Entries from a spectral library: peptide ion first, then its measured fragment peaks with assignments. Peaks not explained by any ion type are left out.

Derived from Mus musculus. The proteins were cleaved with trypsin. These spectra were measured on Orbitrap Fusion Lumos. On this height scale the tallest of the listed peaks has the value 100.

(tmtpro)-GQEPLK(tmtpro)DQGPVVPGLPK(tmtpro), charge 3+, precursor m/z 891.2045
- 155.08 | 9 [int(GP)]
- 305.22 | 18 [whole tag]
- 362.23 | 7 [b1]
- 451.32 | 20 [y1]
- 490.30 | 8 [b2]
- 548.38 | 100 [y2]
- 619.33 | 22 [b3]
- 661.46 | 11 [y3]
- 688.91 | 20 [b7^2]
- 752.94 | 15 [b8^2]
- 781.45 | 20 [b9^2]
- 815.54 | 63 [y5]
- 829.49 | 8 [b5]
- 829.98 | 9 [b10^2]
- 879.51 | 18 [b11^2]
- 914.59 | 8 [y6]
- 929.04 | 6 [b12^2]
Reliability: 0.99

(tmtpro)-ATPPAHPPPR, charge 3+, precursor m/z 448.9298
- 110.07 | 100 [immonium H]
- 175.12 | 16 [y1]
- 195.11 | 5 [int(PP)]
- 233.64 | 6 [y4^2]
- 272.17 | 5 [y2]
- 305.22 | 6 [whole tag]
- 348.26 | 8 [a1]
- 352.20 | 9 [y3-17]
- 369.23 | 14 [y3]
- 376.25 | 31 [b1]
- 459.29 | 7 [b2-18]
- 466.28 | 41 [y4]
- 477.30 | 42 [b2]
Reliability: 0.99

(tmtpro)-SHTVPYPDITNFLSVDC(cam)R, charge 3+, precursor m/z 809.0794
- 110.07 | 35 [immonium H]
- 120.08 | 17 [immonium F]
- 136.08 | 21 [immonium Y]
- 175.12 | 14 [y1]
- 185.09 | 13 [int(PD-28)]
- 213.09 | 56 [int(PD)]
- 233.13 | 71 [int(PY-28)]
- 261.13 | 20 [int(PY)]
- 265.16 | 39 [b2^2]
- 305.21 | 17 [whole tag]
- 306.68 | 78 [b3-18^2]
- 315.68 | 54 [b3^2]
- 335.15 | 100 [y2]
- 356.21 | 19 [b4-18^2]
- 392.25 | 31 [b1]
- 529.31 | 38 [b2]
- 612.34 | 29 [b3-18]
- 630.35 | 63 [b3]
- 636.28 | 30 [y5]
- 701.43 | 23 [a4]
- 711.42 | 29 [b4-18]
- 729.42 | 49 [b4]
- 749.37 | 33 [y6]
- 896.44 | 20 [y7]
- 1010.47 | 22 [y8]
- 1111.53 | 30 [y9]
- 1224.61 | 20 [y10]
- 1436.69 | 28 [y12]
- 1437.68 | 32 [y12 M+1]
Reliability: 0.99

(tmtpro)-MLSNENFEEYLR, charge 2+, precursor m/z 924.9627
- 120.08 | 34 [immonium F]
- 136.08 | 28 [immonium Y]
- 158.09 | 14 [y1-17]
- 175.12 | 100 [y1]
- 271.18 | 16 [y2-17]
- 288.20 | 12 [y2]
- 305.22 | 33 [whole tag]
- 408.26 | 27 [a1]
- 434.24 | 11 [y3-17]
- 436.26 | 76 [b1]
- 451.27 | 47 [y3]
- 549.34 | 29 [b2]
- 580.31 | 57 [y4]
- 636.38 | 22 [b3]
- 709.36 | 14 [y5]
- 733.39 | 11 [b4-17]
- 750.42 | 28 [b4]
- 856.43 | 21 [y6]
- 879.46 | 18 [b5]
- 953.44 | 26 [y7-17]
- 970.46 | 54 [y7]
- 993.51 | 33 [b6]
- 1099.51 | 13 [y8]
- 1196.53 | 12 [y9-17]
- 1213.56 | 20 [y9]
- 1300.59 | 36 [y10]
- 1398.67 | 14 [b9]
- 1413.68 | 34 [y11]
- 1674.78 | 10 [b11]
Reliability: 0.99

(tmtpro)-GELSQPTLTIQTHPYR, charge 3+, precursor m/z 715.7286
- 101.07 | 30 [immonium Q]
- 110.07 | 24 [immonium H]
- 136.08 | 13 [immonium Y]
- 171.11 | 17 [int(PT-28)]
- 175.12 | 35 [y1]
- 181.10 | 24 [int(PT-18)]
- 199.11 | 15 [int(PT)]
- 418.21 | 18 [y3-17]
- 435.24 | 43 [y3]
- 491.28 | 100 [b2]
- 572.30 | 23 [y4]
- 576.37 | 19 [a3]
- 604.37 | 78 [b3]
- 691.40 | 64 [b4]
- 791.46 | 20 [a5]
- 801.41 | 66 [y6]
- 819.46 | 79 [b5]
- 914.49 | 43 [y7]
- 998.51 | 12 [y8-17]
- 1015.54 | 64 [y8]
- 1017.56 | 11 [b7]
- 1128.62 | 30 [y9]
- 1229.66 | 18 [y10]
- 1326.72 | 40 [y11]
Reliability: 0.99

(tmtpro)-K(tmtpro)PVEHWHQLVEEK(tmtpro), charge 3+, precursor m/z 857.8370
- 110.07 | 48 [immonium H]
- 451.32 | 46 [y1]
- 580.37 | 41 [y2]
- 600.37 | 100 [b5^2]
- 693.42 | 54 [b6^2]
- 709.41 | 62 [y3]
- 737.52 | 94 [b1]
- 761.94 | 76 [b7^2]
- 808.48 | 55 [y4]
- 825.97 | 58 [b8^2]
Reliability: 0.99